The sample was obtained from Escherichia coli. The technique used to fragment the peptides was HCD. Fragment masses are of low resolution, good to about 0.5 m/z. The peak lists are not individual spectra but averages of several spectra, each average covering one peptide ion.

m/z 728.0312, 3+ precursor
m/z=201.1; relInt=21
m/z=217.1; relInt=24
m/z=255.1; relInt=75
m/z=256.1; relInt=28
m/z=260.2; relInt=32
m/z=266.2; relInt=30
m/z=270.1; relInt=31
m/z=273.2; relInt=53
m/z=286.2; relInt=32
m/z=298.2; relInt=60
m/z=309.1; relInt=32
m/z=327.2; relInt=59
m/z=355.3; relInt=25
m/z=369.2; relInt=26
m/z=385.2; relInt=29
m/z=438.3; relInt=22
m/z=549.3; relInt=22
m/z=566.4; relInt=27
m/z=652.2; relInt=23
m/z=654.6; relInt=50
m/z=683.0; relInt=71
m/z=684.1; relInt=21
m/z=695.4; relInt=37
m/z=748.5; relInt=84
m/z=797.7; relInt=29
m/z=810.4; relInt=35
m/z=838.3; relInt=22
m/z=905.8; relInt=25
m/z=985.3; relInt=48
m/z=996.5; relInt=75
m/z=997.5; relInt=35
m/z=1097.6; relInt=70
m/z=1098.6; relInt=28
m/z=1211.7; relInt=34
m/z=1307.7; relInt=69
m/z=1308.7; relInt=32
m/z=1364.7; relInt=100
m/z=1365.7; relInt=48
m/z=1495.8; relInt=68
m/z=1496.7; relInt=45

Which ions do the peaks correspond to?
1364.7: y12
748.5: y13²⁺
255.1: b3-H2O
996.5: y8
683.0: y12²⁺
1097.6: y9
1307.7: y11
1495.8: y13
273.2: b3
654.6: y11²⁺
1365.7: y12 isotope
1496.7: y13 isotope
695.4: y6
810.4: y7
997.5: y8 isotope
1308.7: y11 isotope
266.2: y2
797.7: y14²⁺
1098.6: y9 isotope
566.4: y5
905.8: y16²⁺
355.3: b4-NH3
438.3: y4
549.3: y9²⁺ or y5-NH3

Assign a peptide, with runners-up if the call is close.
ANSVDTVMGPLTWDEKGDL[+6.0201]K
ID confidence: 99%